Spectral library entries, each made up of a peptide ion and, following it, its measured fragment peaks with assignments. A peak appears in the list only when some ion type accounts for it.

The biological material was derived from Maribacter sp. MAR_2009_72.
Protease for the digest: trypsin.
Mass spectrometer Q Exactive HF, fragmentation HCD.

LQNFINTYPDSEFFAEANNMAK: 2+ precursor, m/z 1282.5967
216.10 4 int(NT)
234.12 8 int(NF-CO)
242.15 23 b2
243.11 6 int(QN)
262.12 11 int(NF)
329.18 3 int(INT)
339.16 3 b3-NH3
356.19 20 b3
375.20 17 int(NFI)
390.18 8 int(QNF)
463.23 3 y4
475.27 14 a4
486.24 7 b4-NH3
503.26 24 b4
576.23 4 int(PDSEF)
577.28 9 y5
588.35 5 a5
599.31 3 b5-NH3
616.35 7 b5
648.31 18 y6
777.35 12 y7
814.40 3 b7-NH3
848.39 11 y8
976.50 4 b8-H2O
977.47 7 b8-NH3
995.47 13 y9
1142.53 11 y10
1271.57 4 y11
1358.61 15 y12
1473.63 4 y13
1553.65 9 y14-NH3
1570.68 100 y14
1733.75 28 y15
1834.79 15 y16
1930.81 4 y17-H2O
1931.83 11 y17-NH3
1948.84 23 y17
2061.93 7 y18
Confidence: firm, 99%

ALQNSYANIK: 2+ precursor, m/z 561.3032
84.04 22 imm Q-NH3
86.10 64 imm L/I
87.06 8 imm N
101.07 60 imm Q
129.10 10 y1-H2O
130.09 7 y1-NH3
136.08 13 imm Y
147.11 18 y1
157.13 100 a2
185.13 41 b2
242.15 7 int(LQ)
243.11 7 int(QN)
260.20 10 y2
313.19 7 b3
357.21 7 y3-NH3
374.24 21 y3
445.28 34 y4
460.23 37 y8-H2O 2+
608.34 22 y5
695.37 26 y6
792.39 7 y7-NH3
809.41 48 y7
920.45 22 y8-NH3
937.46 18 y8
Confidence: firm, 99%